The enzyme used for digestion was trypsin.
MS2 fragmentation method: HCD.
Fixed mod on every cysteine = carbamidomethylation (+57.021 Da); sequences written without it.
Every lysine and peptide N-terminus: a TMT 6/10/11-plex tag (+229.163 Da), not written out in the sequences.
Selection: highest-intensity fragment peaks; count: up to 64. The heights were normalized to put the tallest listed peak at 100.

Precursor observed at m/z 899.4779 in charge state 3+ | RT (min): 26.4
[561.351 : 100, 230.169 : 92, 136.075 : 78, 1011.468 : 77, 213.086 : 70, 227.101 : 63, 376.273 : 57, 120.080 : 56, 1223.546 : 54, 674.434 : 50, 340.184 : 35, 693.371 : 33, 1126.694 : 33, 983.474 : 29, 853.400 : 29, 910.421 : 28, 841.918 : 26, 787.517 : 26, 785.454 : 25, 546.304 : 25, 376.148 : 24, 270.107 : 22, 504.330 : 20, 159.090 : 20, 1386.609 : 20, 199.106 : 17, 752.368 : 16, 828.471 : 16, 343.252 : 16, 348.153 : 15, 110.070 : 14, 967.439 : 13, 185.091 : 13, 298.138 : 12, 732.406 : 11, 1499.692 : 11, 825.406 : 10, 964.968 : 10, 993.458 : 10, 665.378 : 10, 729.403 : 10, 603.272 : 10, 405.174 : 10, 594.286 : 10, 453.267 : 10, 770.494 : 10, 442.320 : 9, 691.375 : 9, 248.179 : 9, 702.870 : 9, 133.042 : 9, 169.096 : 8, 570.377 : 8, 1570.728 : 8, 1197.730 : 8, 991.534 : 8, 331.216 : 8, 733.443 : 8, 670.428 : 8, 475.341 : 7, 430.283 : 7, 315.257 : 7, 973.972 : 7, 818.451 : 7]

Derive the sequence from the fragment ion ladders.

The 3+ precursor ion, m/z 899.4779, has neutral mass 2695.412 Da.

y series | from C-terminus | start H2O + H+ (19.018):
y1 376.273: +357.255 = K(+229.16)
y2 504.330: +128.057 = Q
y3 561.351: +57.021 = G
y4 674.434: +113.083 = L/I
y5 787.517: +113.083 = L/I
y? 1126.694: +339.177 = a stretch that the mass alone does not identify
y? 1197.730: +71.036 = A
Gap between the last y ion and the whole peptide (MH+): 1498.69 = a stretch that the mass alone does not identify

Beginning at a proton (1.007), read the b ions from the N-terminus:
b1 331.216: +330.209 = T with the terminal +229.16
b3 546.304: +215.088 = a gap that could be N + T, or Q + S
b4 693.371: +147.067 = F
b5 853.400: +160.029 = C(+57.02)
b6 910.421: +57.021 = G
b7 1011.468: +101.047 = T
b9 1223.546: +212.078 = a gap that could be D + P
b10 1386.609: +163.063 = Y
b11 1499.692: +113.083 = L/I
b12 1570.728: +71.036 = A

These steps get as far as T{215.088}FCGT{212.078}YLA{339.177}LLGQK, leaving the gaps open. L = Leu or Ile.

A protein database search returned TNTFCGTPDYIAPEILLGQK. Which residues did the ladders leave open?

215.088 Da is NT, whose residues add up to 215.091.
212.078 Da is PD, whose residues add up to 212.080.
339.177 Da is PEI, whose residues add up to 339.179.
The peptide's calculated mass is 2695.430 Da.

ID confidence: 0.99
Peak labels: immonium F 120.080; immonium C(cam) 133.042; immonium Y 136.075; internal AP 169.096; internal PD-CO 185.091; internal TP 199.106; internal PD 213.086; internal PE 227.101; whole tag 230.169; internal APE 298.138; b1 331.216; internal PEI 340.184; internal PDY 376.148; y1 376.273; internal PEIL 453.267; y2 504.330; b3 546.304; y3 561.351; a4 665.378; y4 674.434; b4 693.371; y5-NH3 770.494; y5 787.517; a5 825.406; b5 853.400; b6 910.421; a7 983.474; b7-H2O 993.458; b7 1011.468; y8 1126.694; y9 1197.730; b9 1223.546; b10 1386.609; b11 1499.692; b12 1570.728